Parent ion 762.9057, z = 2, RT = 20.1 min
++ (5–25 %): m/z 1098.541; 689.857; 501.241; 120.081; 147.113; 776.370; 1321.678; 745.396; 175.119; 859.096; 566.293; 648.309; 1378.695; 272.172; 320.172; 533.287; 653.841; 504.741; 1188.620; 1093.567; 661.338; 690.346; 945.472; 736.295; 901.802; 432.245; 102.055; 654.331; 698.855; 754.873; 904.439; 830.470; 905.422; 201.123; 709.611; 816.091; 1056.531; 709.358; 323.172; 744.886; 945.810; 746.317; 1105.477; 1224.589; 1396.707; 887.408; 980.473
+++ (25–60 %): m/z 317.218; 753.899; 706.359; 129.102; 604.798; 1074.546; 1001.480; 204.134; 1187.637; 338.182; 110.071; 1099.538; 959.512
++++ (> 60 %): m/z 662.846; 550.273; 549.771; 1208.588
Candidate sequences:
  LSHLDERELDLGK | 99%
Modified residues: none
Precursor error: +1.6 ppm
Bond coverage: 11 of 12
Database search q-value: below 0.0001
Taxon: Akkermansia muciniphila
Measured neutral mass: 1523.797 Da
Order not shown by the fragments: R7-E8
Peak assignments: y11++ = 662.85, b10 = 1208.59, y3 = 317.22, p-H2O++ = 753.90, y12++ = 706.36, y1-H2O = 129.10, b10++ = 604.80, y9 = 1074.55, y2 = 204.13, b3 = 338.18, immonium H = 110.07, y8 = 959.51, b12++ = 689.86, y1 = 147.11, b11 = 1321.68, b5 = 566.29, b12 = 1378.70, b3-H2O = 320.17, y11-H2O++ = 653.84, b9 = 1093.57, b11++ = 661.34, y4 = 432.25, immonium E = 102.06, y11-NH3++ = 654.33, y7 = 830.47, b2 = 201.12, y9-H2O = 1056.53, b8 = 980.47

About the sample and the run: The origin of the sample is Akkermansia muciniphila ATCC BAA-835. Sample details: strain: MucT (ATCC BAA-835); material: cells; medium: basal medium; treatment: vehicle control; time: 12 h. Digestion was done with trypsin. Instrument: Orbitrap Exploris 480 (fragmentation by HCD).